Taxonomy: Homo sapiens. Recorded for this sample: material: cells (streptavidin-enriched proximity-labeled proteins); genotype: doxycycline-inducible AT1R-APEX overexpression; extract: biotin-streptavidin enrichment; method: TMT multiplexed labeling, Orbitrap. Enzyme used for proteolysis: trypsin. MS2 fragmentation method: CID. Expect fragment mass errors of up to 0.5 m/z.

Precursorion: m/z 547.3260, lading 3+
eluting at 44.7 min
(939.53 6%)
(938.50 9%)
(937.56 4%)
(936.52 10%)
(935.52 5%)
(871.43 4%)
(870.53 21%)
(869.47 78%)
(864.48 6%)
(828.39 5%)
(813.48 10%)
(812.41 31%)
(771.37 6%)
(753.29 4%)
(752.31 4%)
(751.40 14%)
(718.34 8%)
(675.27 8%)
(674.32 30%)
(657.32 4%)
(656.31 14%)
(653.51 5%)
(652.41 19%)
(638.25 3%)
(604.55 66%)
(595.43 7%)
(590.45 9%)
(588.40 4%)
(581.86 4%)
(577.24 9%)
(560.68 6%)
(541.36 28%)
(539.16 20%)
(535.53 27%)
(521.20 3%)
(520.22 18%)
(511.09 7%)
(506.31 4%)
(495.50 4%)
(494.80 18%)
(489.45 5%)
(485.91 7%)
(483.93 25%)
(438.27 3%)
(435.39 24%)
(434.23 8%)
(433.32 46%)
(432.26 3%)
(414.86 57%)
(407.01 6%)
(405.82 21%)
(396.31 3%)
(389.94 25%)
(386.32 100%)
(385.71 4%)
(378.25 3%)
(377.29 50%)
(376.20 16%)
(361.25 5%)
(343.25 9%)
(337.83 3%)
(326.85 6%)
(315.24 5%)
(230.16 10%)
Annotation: y1 (376.20), y2 (433.32), y3 (520.22), y4 (577.24), y5 (674.32), y6 (771.37), y6++ (386.32), y7 (828.39), y7++ (414.86), y8++ (494.80), b4 (652.41), b5 (812.41), b6 (869.47), b6++ (435.39), b7++ (483.93), b10++ (604.55), y5-H2O (656.31), y6-H2O++ (377.29), y7-H2O++ (405.82), precursor-H2O+++ (541.36), y2 M+1 (434.23), b4 M+1 (653.51), y5 M+1 (675.27), b5 M+1 (813.48), b6 M+1 (870.53)
First choice: [TMT6plex]-PLVLC[Carbamidomethyl]GPPGSGK[TMT6plex] 0.98
Modified residues: a TMT 6/10/11-plex tag on the N-terminus, carbamidomethylation on C5 and a TMT 6/10/11-plex tag on K12
Chemical formula: C68[13C]8H128N16[15N]2O19S
Error: +1.8 ppm
Explained intensity: 72%
Bonds covered: 8 of 11
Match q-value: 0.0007
Protein match: Cytoplasmic dynein 1 heavy chain 1 (DYNC1H1, Q14204)
Neutral mass: 1638.956 Da
Residues whose order the peaks leave open: P1-L4